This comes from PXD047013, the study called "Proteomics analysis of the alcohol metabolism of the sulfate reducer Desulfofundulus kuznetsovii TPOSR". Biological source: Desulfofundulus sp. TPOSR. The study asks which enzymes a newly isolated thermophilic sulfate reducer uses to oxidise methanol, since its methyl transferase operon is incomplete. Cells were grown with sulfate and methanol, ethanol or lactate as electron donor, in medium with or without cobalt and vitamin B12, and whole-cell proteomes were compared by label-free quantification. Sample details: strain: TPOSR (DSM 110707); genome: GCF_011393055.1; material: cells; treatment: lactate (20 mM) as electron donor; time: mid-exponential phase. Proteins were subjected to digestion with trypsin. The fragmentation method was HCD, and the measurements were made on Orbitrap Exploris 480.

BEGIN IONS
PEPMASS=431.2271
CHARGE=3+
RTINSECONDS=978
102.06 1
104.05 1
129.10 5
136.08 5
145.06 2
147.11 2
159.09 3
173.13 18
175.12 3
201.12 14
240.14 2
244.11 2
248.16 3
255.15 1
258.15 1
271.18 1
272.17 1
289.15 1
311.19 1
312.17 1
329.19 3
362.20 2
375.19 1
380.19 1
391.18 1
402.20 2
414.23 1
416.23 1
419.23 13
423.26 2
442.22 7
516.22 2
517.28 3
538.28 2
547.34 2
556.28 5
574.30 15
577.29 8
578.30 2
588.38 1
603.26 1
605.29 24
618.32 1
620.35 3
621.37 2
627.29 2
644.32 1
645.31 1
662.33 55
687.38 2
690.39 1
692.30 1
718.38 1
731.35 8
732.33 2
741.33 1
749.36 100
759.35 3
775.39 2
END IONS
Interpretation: RPGMYIGSTGPR, secure
Modifications: none
Elemental formula: C55H90N18O16S
Calculated monoisotopic mass: 1290.6503 Da
Explained intensity: 23%
Bonds covered: 8 of 11
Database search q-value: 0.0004
Residues whose order the peaks leave open: R1-G3, S8-T9
Matched peaks: y_1 at 175.12, y_2 at 272.17, y_3 at 329.19, y_5 at 517.28, y_6 at 574.30, y_7 at 687.38, b_3 at 311.19, b_4 at 442.22, b_5 at 605.29, b_6 at 718.38, b_7 at 775.39, y_2-NH3 at 255.15, y_3-NH3 at 312.17, y_6-H2O at 556.28, a_4 at 414.23, internal IGS-H2O at 240.14, internal IGS at 258.15, immonium M at 104.05, immonium Y at 136.08